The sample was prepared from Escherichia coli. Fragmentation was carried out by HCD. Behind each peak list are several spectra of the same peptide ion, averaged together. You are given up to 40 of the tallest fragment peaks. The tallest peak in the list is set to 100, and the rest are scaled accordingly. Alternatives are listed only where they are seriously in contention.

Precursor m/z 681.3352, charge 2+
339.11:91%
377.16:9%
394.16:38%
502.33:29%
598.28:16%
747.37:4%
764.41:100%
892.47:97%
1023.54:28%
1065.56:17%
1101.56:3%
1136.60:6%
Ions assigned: 764.41 = y6+; 892.47 = y7+; 1023.54 = y8+; 1136.60 = y9+; 598.28 = b5+; 747.37 = y6-NH3+
Suggested sequence: E[-18.0106]NLMQVYQQAR, probability 0.90
Modified residues: cyclisation to pyroglutamate on E1
Elemental formula: C58H92N18O18S
Theoretical neutral mass: 1360.6558 Da
Source protein: Outer membrane protein TolC (tolC, P02930)
Protein positions: 23-33
Protein's organism: Escherichia coli